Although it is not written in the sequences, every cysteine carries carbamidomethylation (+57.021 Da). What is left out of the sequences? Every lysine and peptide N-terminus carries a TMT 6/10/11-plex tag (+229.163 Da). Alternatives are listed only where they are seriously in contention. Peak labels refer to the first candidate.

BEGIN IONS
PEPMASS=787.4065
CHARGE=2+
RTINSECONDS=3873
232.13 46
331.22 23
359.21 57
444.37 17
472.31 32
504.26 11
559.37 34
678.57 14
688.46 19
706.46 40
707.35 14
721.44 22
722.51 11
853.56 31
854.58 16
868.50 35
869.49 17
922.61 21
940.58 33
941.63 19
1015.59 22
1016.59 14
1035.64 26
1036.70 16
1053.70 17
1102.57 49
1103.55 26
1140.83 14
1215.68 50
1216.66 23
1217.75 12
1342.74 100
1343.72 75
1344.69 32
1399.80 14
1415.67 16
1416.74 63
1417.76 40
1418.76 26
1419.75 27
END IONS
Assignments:
| m/z | ion |
|---|---|
| 232.13 | y2 |
| 331.22 | a1 |
| 359.21 | b1 |
| 444.37 | a2 |
| 472.31 | b2 |
| 504.26 | y5-NH3 |
| 559.37 | b3 |
| 678.57 | a4 |
| 688.46 | b4-H2O |
| 706.46 | b4 |
| 707.35 | b4 isotope |
| 721.44 | y7 |
| 722.51 | y7 isotope |
| 853.56 | b5 |
| 854.58 | b5 isotope |
| 868.50 | y8 |
| 869.49 | y8 isotope |
| 922.61 | b6-H2O |
| 940.58 | b6 |
| 941.63 | b6 isotope |
| 1015.59 | y9 |
| 1016.59 | y9 isotope |
| 1035.64 | b7-H2O |
| 1036.70 | b7-H2O isotope |
| 1053.70 | b7 |
| 1102.57 | y10 |
| 1103.55 | y10 isotope |
| 1140.83 | b8 |
| 1215.68 | y11 |
| 1216.66 | y11 isotope |
| 1342.74 | b10 |
| 1343.72 | b10 isotope |
| 1399.80 | b11 |
Best hit: ELSFFSISSDGR, very high
Elemental formula: C67[13C]4H109N16[15N]O23; Matched intensity: 82%; Backbone bonds with an ion: 10 of 11; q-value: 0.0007; Protein's organism: Pelagomonas calceolata; Neutral mass: 1572.798 Da; Order taken from the database: S9-D10

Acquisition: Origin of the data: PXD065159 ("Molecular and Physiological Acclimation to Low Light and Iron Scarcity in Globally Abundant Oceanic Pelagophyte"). Species of origin: Pelagomonas calceolata. Proteolysis: trypsin. Fragmentation was carried out by CID, with LTQ Orbitrap Velos as the instrument. Low-resolution MS/MS; allow 0.5 m/z on fragment masses.